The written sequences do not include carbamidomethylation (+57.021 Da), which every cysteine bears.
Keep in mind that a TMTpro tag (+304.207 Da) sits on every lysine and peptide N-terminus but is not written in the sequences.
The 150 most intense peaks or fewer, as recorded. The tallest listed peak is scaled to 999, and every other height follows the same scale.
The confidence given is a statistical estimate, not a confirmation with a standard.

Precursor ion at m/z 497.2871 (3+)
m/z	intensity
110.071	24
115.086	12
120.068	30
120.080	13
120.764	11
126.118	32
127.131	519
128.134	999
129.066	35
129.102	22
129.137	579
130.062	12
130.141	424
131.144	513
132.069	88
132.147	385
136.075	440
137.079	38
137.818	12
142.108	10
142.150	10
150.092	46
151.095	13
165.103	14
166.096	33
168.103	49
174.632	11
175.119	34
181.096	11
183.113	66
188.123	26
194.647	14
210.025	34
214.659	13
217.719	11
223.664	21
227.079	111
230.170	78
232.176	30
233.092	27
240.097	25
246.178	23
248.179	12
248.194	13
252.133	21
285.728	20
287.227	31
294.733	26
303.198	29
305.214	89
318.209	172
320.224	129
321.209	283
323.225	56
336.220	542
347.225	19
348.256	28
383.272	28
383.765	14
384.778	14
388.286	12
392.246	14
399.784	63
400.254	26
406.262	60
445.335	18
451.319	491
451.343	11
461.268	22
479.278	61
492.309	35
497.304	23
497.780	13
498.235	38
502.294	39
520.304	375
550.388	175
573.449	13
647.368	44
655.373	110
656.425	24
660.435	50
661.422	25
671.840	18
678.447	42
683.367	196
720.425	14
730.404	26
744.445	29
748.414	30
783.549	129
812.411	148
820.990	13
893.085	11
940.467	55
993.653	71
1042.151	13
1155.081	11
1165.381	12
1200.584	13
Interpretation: TNYEQVK [99%]
Modifications: only the fixed ones | Elemental formula: C54[13C]14H110N12[15N]4O20 | Theoretical neutral mass: 1488.8433 Da | Cleavages seen: 6 of 6 | Residues the ladder does not order: none
Fragment annotation: reporter ion (126.118), reporter ion (127.131), reporter ion (128.134), reporter ion (129.137), reporter ion (130.141), reporter ion (131.144), reporter ion (132.147), Imm-Y (136.075), Imm-Y M+1 (137.079), intact tag (305.214), b1 (406.262), y1 (451.319), a2 (492.309), b2-H2O (502.294), b2 (520.304), y2 (550.388), a3 (655.373), y3-H2O (660.435), y3-NH3 (661.422), y3 (678.447), b3 (683.367), b4 (812.411), b5 (940.467)

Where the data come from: Proteins were digested with trypsin. MS instrument: Orbitrap Exploris 480. Processing: isotope clusters collapsed and converted to charge 1; other peaks left as measured.